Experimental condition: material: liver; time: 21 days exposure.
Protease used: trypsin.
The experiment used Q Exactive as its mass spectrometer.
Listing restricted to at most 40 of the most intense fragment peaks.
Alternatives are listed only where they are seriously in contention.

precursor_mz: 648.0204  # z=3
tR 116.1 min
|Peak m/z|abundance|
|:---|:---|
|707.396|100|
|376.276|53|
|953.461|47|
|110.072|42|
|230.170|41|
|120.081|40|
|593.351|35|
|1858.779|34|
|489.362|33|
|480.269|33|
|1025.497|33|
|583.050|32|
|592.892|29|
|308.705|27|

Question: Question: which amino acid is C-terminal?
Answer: K (lysine).

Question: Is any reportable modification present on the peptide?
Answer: Yep: a TMT 6/10/11-plex tag on the N-terminus and a TMT 6/10/11-plex tag on K13.

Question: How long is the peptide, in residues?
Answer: It has 13 residues.

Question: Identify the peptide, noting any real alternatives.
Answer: [+229.1629]-SYLNMDAIMNAIK[+229.1629]
Estimated confidence: confident
Other candidates: -

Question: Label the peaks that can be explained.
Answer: cleaved tag at 230.17; y1 at 376.28; b2 at 480.27; y2 at 489.36; b3 at 593.35; b4 at 707.40; b6 at 953.46

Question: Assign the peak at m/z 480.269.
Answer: The m/z 480.269 peak is b2, meaning the first 2 residues (SY), charge 1+.

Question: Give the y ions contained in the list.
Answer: y1 and y2.

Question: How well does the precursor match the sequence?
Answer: The deviation from the calculated m/z of 648.0229 is -3.9 ppm.

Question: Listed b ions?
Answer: b2, b3, b4 and b6.